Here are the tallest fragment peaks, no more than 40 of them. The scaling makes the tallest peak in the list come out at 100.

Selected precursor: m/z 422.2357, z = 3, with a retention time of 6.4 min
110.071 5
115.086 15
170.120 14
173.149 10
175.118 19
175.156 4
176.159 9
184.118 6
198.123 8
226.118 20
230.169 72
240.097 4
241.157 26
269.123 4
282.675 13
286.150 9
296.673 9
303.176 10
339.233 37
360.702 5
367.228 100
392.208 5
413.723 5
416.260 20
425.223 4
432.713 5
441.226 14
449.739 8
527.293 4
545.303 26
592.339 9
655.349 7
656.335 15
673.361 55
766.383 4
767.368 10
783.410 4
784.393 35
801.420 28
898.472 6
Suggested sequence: (+229.16)-HPQQELQR
Probability correct: 99%
PTMs: a TMT 6/10/11-plex tag on the N-terminus
Calculated mass: 1263.6887 Da
Precursor error: -2.7 ppm
Intensity explained: 81%
Bond coverage: 7 of 7
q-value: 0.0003
Source protein: Btz domain-containing protein (CTHT_0062830, G0SE83)
Residues: 159-166
Protein's organism: Chaetomium thermophilum
Residues the ladder does not order: none
Peak identities: [(110.071, "Imm-H"), (175.118, "y1"), (184.118, "b1++"), (198.123, "internal PQ-CO"), (226.118, "internal PQ"), (230.169, "intact tag"), (286.150, "y2-NH3"), (296.673, "b3++"), (303.176, "y2"), (339.233, "a1"), (360.702, "b4++"), (367.228, "b1"), (392.208, "y6-H2O++"), (416.260, "y3"), (425.223, "b5++"), (441.226, "y7-NH3++"), (449.739, "y7++"), (527.293, "y4-H2O"), (545.303, "y4"), (592.339, "b3"), (655.349, "y5-H2O"), (656.335, "y5-NH3"), (673.361, "y5"), (783.410, "y6-H2O"), (784.393, "y6-NH3"), (801.420, "y6"), (898.472, "y7")]

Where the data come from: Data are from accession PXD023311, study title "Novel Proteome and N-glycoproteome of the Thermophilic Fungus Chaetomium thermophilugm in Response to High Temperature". This sample is of Thermochaetoides thermophila origin. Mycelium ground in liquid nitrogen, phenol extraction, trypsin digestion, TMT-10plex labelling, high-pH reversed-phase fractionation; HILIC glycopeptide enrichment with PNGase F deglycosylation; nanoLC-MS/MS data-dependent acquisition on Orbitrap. Proteolysis: trypsin. Spectra were acquired by HCD fragmentation; the instrument was Q Exactive Plus.